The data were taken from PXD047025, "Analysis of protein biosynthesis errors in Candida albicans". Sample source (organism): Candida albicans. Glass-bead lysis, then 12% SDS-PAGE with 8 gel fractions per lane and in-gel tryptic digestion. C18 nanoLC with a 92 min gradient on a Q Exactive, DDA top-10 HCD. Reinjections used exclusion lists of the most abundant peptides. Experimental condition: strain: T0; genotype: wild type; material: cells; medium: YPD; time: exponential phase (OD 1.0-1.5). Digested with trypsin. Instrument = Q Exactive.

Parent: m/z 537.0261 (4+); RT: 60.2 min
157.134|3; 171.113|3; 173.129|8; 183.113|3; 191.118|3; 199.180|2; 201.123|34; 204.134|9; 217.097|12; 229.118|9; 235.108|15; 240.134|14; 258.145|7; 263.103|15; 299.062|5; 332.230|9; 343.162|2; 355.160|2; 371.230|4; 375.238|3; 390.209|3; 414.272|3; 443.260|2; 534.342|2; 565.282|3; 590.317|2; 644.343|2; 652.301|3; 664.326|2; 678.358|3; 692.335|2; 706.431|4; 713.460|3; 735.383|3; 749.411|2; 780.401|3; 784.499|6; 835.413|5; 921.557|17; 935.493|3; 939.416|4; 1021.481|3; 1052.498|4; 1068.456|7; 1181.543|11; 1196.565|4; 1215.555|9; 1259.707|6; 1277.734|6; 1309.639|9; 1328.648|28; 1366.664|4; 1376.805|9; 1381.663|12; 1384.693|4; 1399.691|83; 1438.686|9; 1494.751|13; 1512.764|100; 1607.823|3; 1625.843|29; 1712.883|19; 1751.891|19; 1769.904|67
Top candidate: FDLGSLLALH(cam)GEGSTEEKGK, probability 50%; FDLGSLLALHGE(cam)GSTEEKGK, probability 20%; other, probability 30%
Observed mass: 2144.075 Da
Annotation (best match):
157.134|3 [n/a]; 171.113|3 [internal LG]; 173.129|8 [internal SL-CO]; 183.113|3 [internal SL-H2O]; 191.118|3 [n/a]; 199.180|2 [n/a]; 201.123|34 [internal SL]; 204.134|9 [y2]; 217.097|12 [n/a]; 229.118|9 [internal DL]; 235.108|15 [a2]; 240.134|14 [internal EK-H2O]; 258.145|7 [internal EK]; 263.103|15 [b2]; 299.062|5 [n/a]; 332.230|9 [y3]; 343.162|2 [n/a]; 355.160|2 [n/a]; 371.230|4 [internal LGSL]; 375.238|3 [n/a]; 390.209|3 [n/a]; 414.272|3 [n/a]; 443.260|2 [y4-H2O]; 534.342|2 [n/a]; 565.282|3 [n/a]; 590.317|2 [y5]; 644.343|2 [n/a]; 652.301|3 [n/a]; 664.326|2 [n/a]; 678.358|3 [n/a]; 692.335|2 [n/a]; 706.431|4 [n/a]; 713.460|3 [n/a]; 735.383|3 [n/a]; 749.411|2 [n/a]; 780.401|3 [n/a]; 784.499|6 [n/a]; 835.413|5 [y8]; 921.557|17 [n/a]; 935.493|3 [n/a]; 939.416|4 [n/a]; 1021.481|3 [y10]; 1052.498|4 [n/a]; 1068.456|7 [n/a]; 1181.543|11 [n/a]; 1196.565|4 [n/a]; 1215.555|9 [y11]; 1259.707|6 [n/a]; 1277.734|6 [n/a]; 1309.639|9 [n/a]; 1328.648|28 [y12]; 1366.664|4 [n/a]; 1376.805|9 [n/a]; 1381.663|12 [y13-H2O]; 1384.693|4 [n/a]; 1399.691|83 [y13]; 1438.686|9 [n/a]; 1494.751|13 [y14-H2O]; 1512.764|100 [y14]; 1607.823|3 [n/a]; 1625.843|29 [y15]; 1712.883|19 [y16]; 1751.891|19 [y17-H2O]; 1769.904|67 [y17]